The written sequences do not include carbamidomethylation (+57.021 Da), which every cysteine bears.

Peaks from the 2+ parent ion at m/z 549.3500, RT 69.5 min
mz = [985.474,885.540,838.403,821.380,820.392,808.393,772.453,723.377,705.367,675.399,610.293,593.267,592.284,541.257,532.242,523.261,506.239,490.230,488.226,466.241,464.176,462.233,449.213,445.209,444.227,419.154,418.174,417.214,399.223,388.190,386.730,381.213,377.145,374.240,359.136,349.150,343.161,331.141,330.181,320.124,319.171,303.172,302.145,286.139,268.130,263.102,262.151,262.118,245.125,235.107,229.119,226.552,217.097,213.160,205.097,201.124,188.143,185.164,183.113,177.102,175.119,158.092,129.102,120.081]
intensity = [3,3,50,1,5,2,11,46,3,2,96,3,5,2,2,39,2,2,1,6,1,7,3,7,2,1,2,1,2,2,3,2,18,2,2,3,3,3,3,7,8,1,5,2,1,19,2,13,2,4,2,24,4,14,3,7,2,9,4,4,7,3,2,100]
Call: IVIPSTILNK 0.90
Theoretical neutral mass: 1096.6856 Da | Precursor error: -0.1 ppm | Explained intensity: 8% | Bond coverage: 4 of 9 | Residues whose order the peaks leave open: I1-V2, S5-I7, L8-K10
Fragment matches: 129.102: y1-H2O; 185.164: a2; 213.160: b2; 374.240: y3; 386.730: y7²⁺; 675.399: y6; 772.453: y7; 885.540: y8

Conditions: This one is from Fervidobacterium changbaicum. Recorded for this sample: strain: CBS-1; genome: CP026721. The proteins were cleaved with trypsin. MS instrument: Orbitrap Exploris 480.